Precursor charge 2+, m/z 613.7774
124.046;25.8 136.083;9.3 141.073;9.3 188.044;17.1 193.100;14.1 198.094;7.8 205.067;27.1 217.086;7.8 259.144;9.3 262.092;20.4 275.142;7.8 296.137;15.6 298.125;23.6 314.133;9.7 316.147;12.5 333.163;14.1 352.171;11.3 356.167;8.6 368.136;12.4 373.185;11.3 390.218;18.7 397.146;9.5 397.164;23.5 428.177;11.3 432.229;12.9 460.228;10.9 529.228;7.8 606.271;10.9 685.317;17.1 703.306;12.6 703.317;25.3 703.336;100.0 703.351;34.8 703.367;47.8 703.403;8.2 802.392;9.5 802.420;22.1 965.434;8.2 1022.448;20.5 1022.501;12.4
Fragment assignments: b2 at 205.067; y2-NH3 at 259.144; internal PSE at 314.133; y6 2+ at 352.171; y3-NH3 at 373.185; internal PSEN at 428.177; internal PSENT at 529.228; y6-H2O at 685.317; y6 at 703.336; y7 at 802.392; y9 at 1022.501
ID: GM[Oxidation]GYVPSENTR (confidence 0.90)
Chemical formula: C50H79N15O19S; Calculated monoisotopic mass: 1225.5397 Da; Backbone bonds with an ion: 3 of 10; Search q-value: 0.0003; Measured neutral mass: 1225.540 Da; Stretches of unproven order: G1-M2, G3-Y4, P6-R11

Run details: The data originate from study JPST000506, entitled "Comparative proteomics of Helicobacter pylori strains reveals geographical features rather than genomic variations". Sample details: organism: Helicobacter pylori. The digestion used trypsin.